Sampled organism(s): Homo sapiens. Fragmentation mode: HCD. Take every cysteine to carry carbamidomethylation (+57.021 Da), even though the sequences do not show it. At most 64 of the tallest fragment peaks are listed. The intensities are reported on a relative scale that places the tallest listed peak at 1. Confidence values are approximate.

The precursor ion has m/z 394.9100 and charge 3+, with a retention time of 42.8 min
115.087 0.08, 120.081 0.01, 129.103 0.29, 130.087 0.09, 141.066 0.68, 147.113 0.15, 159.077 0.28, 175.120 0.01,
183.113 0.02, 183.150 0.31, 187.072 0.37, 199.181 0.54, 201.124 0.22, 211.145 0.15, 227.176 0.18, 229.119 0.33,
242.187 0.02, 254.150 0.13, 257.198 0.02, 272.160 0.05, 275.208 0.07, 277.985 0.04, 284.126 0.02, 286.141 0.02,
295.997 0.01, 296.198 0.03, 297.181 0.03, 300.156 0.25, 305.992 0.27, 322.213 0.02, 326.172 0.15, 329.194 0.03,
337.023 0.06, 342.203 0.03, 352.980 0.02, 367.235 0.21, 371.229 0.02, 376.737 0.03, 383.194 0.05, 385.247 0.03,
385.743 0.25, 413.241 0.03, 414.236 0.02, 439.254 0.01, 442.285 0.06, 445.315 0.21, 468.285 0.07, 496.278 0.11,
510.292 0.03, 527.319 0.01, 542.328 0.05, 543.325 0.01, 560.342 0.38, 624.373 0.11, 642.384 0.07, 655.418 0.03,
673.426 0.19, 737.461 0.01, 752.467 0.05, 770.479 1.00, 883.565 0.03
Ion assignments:
| m/z | ion |
|---|---|
| 129.103 | y(1)-H2O |
| 130.087 | y(1)-NH3 |
| 147.113 | y(1) |
| 159.077 | a(2) |
| 183.150 | LP-CO internal |
| 187.072 | b(2) |
| 199.181 | LL-CO internal |
| 201.124 | DL-CO internal |
| 211.145 | LP internal |
| 227.176 | LL internal |
| 229.119 | DL internal |
| 242.187 | LK internal |
| 257.198 | y(2)-H2O |
| 272.160 | a(3) |
| 275.208 | y(2) |
| 286.141 | LDG internal |
| 300.156 | b(3) |
| 326.172 | PLD internal |
| 342.203 | DLL internal |
| 371.229 | y(10)+++ |
| 376.737 | y(7)-H2O++ |
| 383.194 | PLDG internal |
| 385.247 | a(4) |
| 385.743 | y(7)++ |
| 413.241 | b(4) |
| 414.236 | DGLK internal |
| 439.254 | DLLP internal |
| 442.285 | y(8)++ |
| 445.315 | y(4) |
| 496.278 | PLDGL internal |
| 510.292 | b(5) |
| 542.328 | y(5)-H2O |
| 560.342 | y(5) |
| 624.373 | PLDGLK internal |
| 655.418 | y(6)-H2O |
| 673.426 | y(6) |
| 752.467 | y(7)-H2O |
| 770.479 | y(7) |
| 883.565 | y(8) |
Top hit: ADLLPLDGLKK, probability 99%
Mods: none
Chemical formula: C54H95N13O16
Calculated monoisotopic mass: 1181.7020 Da
Explained intensity: 77%
Cleavages seen: 9 of 10
Species: Homo sapiens
Order not shown by the fragments: G8-L9